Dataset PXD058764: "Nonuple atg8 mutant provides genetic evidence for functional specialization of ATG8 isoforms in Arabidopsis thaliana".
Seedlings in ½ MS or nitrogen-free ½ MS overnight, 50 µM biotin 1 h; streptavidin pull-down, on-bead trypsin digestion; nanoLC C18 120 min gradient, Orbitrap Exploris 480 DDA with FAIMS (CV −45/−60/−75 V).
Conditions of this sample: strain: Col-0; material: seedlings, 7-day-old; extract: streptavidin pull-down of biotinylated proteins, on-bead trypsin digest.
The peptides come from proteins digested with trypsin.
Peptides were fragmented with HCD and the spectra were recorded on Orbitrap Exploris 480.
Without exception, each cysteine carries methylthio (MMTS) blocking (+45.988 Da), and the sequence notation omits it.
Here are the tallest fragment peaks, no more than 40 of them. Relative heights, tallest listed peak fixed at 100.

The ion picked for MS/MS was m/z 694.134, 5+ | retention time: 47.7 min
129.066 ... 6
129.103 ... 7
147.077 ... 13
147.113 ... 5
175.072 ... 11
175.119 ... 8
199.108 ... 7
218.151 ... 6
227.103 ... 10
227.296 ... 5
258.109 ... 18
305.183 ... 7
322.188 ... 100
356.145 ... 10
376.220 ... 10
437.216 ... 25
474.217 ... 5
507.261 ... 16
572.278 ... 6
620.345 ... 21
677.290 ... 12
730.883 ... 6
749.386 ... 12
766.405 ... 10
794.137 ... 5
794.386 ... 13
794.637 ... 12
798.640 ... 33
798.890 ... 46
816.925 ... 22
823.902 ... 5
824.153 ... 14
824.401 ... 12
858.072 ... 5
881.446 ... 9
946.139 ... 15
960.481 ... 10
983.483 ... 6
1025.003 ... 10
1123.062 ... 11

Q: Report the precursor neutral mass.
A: 3465.634 Da, found by subtracting 1.00728 from the m/z and multiplying the difference by 5.

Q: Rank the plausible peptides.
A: SSTPEEPDHNKPVEGTETATRPATNAELMASAK (confidence 99%)

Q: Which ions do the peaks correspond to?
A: y1 = 147.113, y2 = 218.151, y3 = 305.183, y4 = 376.220, y5 = 507.261, y6 = 620.345, y7 = 749.386, y14²⁺ = 730.883, y15²⁺ = 766.405, y16²⁺ = 816.925, y17²⁺ = 881.446, y19²⁺ = 960.481, y20²⁺ = 1025.003, y22²⁺ = 1123.062, y27³⁺ = 946.139, b2 = 175.072, y1-H2O = 129.103, b3-H2O = 258.109, a2 = 147.077, internal PEE = 356.145

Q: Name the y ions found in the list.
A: y1, y2, y3, y4, y5, y6, y7, y14, y15, y16, y17, y19, y20, y22 and y27.